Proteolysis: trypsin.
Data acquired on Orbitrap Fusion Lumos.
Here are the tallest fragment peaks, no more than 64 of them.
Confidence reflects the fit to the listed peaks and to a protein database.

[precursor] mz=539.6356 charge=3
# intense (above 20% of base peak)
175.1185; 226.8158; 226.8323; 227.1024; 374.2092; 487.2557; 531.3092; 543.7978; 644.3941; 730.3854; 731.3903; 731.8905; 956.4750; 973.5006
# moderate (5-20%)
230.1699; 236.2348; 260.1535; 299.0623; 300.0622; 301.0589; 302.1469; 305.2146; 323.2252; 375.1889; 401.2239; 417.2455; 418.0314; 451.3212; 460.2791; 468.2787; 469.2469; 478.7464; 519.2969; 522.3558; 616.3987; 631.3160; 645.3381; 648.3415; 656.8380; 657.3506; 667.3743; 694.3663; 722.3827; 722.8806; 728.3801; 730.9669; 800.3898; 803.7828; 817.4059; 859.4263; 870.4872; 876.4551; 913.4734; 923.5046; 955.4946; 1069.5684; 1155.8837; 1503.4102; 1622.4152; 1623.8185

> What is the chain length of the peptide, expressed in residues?
It contains 11 residues.

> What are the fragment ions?
y1 +R: 175.1185
y4 +TSR: 519.2969
y4^2: 260.1535
y5 +E: 648.3415
y6^2 +V: 374.2092
y7 +E: 876.4551
y8 +P: 973.5006
y8^2: 487.2557
y9^2 +L: 543.7978
b2 +[TMTpro]-PE: 531.3092
b3 +L: 644.3941
b5 +PE: 870.4872
y3-NH3: 401.2239
y5-NH3: 631.3160
y6-NH3: 730.3854
y7-NH3: 859.4263
y8-H2O: 955.4946
y8-NH3: 956.4750
y8-NH3^2: 478.7464
y9-NH3: 1069.5684
a3: 616.3987
internal PE: 227.1024
intact tag: 305.2146

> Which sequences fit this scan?
[TMTpro]-PELPEVETSRR
Assignment confidence: firm

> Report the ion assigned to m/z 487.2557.
m/z 487.2557 = y8^2; the last 8 residues (PEVETSRR), charge 2+.

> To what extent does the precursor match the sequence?
Theoretical m/z = 539.6358, thus error = -0.3 ppm.